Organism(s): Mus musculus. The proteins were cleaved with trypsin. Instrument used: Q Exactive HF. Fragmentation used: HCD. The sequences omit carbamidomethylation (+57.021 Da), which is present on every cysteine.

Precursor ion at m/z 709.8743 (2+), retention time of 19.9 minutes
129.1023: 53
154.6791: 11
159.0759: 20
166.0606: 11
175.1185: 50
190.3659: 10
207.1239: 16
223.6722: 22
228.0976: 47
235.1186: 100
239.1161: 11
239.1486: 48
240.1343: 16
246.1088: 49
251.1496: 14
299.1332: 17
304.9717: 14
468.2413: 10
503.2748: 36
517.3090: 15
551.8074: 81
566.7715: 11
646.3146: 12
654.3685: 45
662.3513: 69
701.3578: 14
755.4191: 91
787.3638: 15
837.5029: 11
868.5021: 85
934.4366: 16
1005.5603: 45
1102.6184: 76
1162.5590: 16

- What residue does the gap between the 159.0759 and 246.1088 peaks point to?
  Here the gap is 87.0329, a match for serine (S) with its residue mass of 87.0320.

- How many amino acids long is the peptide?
  Number of residues: 13.

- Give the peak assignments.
  175.1185 -> y1, 517.3090 -> y4, 654.3685 -> y5, 755.4191 -> y6, 868.5021 -> y7, 1005.5603 -> y8, 503.2748 -> y8++, 1102.6184 -> y9, 551.8074 -> y9++, 159.0759 -> b2, 246.1088 -> b3, 228.0976 -> b3-H2O, 299.1332 -> b4-H2O, 701.3578 -> prec-NH3++, 207.1239 -> PH-CO internal, 235.1186 -> PH internal, 239.1161 -> TH internal, 251.1496 -> HL internal

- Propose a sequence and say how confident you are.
  TGSAPHLTHQTLR
Estimated confidence: 99%
Alternative assignments: none

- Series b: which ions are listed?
  b2 and b3.